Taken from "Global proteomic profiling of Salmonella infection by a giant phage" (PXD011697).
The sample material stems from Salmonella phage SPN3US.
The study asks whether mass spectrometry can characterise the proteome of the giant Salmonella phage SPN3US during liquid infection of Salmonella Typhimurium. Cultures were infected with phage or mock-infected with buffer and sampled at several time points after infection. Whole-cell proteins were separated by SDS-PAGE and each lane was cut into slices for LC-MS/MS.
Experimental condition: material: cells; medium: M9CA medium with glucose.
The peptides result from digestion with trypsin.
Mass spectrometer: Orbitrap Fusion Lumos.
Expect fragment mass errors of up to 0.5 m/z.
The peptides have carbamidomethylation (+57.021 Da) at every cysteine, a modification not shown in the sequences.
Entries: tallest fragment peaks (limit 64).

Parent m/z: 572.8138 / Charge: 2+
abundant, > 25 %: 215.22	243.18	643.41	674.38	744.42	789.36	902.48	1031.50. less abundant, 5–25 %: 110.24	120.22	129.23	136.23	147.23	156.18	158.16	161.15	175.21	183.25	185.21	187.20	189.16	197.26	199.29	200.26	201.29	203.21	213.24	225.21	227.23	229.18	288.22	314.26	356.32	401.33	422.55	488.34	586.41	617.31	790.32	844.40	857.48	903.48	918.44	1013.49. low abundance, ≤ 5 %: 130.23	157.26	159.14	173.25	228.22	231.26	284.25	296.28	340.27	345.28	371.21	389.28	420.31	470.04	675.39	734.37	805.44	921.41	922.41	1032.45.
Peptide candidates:
1. IELDGESIIR: almost certain
Chemical formula: C49H85N13O18; Error: -0.4 ppm; Matched intensity: 65%; Backbone bonds with an ion: 9 of 9; From protein: Uncharacterized protein (SPN3US_0262, G5DF05); Residues: 299-308; Taxon: Salmonella phage; Precursor neutral mass: 1143.613 Da; Residues the ladder does not order: none
Peak identities: y1-17 at 158.16 | y1 at 175.21 | a2 at 215.22 | b2-18 at 225.21 | b2 at 243.18 | y2 at 288.22 | b3 at 356.32 | y3 at 401.33 | y4 at 488.34 | y5 at 617.31 | y6 at 674.38 | y6+i at 675.39 | b7 at 744.42 | y7 at 789.36 | y7+i at 790.32 | b8 at 857.48 | y8 at 902.48 | y8+i at 903.48 | y9-18 at 1013.49 | y9 at 1031.50 | y9+i at 1032.45